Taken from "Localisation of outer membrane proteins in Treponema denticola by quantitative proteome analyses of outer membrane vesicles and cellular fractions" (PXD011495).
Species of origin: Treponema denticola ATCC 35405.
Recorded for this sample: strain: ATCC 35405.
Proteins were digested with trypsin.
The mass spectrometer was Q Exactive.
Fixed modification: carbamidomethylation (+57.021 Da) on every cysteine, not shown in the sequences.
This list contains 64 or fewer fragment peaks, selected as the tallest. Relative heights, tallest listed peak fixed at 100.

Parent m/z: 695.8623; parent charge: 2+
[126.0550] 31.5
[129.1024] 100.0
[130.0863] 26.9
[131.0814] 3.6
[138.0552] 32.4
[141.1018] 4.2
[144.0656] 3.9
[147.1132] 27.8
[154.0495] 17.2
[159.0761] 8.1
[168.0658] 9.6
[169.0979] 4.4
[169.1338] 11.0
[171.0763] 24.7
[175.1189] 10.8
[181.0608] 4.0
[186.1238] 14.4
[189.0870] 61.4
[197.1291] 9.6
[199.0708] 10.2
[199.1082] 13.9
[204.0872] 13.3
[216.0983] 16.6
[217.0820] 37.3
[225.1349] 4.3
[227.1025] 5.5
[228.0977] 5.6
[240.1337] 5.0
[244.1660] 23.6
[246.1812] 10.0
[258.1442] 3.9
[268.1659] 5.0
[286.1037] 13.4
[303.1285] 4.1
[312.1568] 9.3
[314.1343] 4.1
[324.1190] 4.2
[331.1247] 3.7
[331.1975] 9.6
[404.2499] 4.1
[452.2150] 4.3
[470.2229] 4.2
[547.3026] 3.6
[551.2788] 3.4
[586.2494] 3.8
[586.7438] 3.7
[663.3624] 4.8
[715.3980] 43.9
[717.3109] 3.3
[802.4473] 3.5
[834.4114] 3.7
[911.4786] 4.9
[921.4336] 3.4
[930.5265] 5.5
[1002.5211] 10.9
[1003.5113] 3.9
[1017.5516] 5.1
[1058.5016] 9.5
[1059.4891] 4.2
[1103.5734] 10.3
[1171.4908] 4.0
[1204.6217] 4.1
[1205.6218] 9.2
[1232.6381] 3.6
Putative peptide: ASSQSSKPAE[+14.0157]ASVK, fairly high, 90%
Mods: methylation on E10 | Monoisotopic mass: 1389.7100 Da | Intensity explained: 37% | Bond coverage: 9 of 13 | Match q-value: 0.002 | Residues whose order the peaks leave open: A1-S2, S3-Q4, S6-K7, P8-A9
Annotated peaks: y1-H2O (129.10), y7 (715.40), y1 (147.11), y1-NH3 (130.09), y2 (246.18), b11 (1058.50), internal-PAE[+14.0157] (312.16), b2 (159.08), b3-H2O (228.10), y9 (930.53), y10 (1017.55), internal-ASV-H2O (240.13), internal-PAE[+14.0157]AS (470.22), internal-SSQ (303.13), y4 (404.25), internal-ASV (258.14), y5 (547.30), a2 (131.08), y12 (1232.64)